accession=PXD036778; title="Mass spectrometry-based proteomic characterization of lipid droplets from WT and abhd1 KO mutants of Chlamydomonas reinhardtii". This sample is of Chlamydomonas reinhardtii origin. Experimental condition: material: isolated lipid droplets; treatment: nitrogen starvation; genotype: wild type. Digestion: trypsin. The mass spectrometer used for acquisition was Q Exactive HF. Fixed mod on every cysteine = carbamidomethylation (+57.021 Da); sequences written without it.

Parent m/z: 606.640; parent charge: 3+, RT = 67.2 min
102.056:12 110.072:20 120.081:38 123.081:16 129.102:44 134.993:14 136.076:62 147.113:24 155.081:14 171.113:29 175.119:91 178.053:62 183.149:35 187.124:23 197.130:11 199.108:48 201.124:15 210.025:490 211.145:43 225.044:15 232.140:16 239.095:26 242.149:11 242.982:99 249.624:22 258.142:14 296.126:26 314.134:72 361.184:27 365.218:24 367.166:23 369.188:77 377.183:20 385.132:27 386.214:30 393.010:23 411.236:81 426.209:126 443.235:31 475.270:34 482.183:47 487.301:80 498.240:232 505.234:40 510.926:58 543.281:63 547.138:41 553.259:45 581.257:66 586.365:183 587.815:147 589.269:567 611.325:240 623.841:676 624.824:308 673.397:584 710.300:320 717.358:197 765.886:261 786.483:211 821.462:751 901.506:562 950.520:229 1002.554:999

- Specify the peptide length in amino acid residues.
  17 residues.

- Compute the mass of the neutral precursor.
  In daltons, 1816.898, from (m/z − 1.00728) × 3.

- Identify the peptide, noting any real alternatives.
  VSTPPGDDVEPLIHEGR (confident, 99%)

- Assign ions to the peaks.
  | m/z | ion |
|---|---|
| 102.056 | immonium E |
| 110.072 | immonium H |
| 175.119 | y(1) |
| 232.140 | y(2) |
| 249.624 | y(4) 2+ |
| 361.184 | y(3) |
| 385.132 | PGDD internal |
| 411.236 | y(7) 2+ |
| 498.240 | y(4) |
| 510.926 | y(14) 3+ |
| 581.257 | PPGDDV internal |
| 611.325 | y(5) |
| 717.358 | y(13) 2+ |
| 765.886 | y(14) 2+ |
| 821.462 | y(7) |
| 950.520 | y(8) |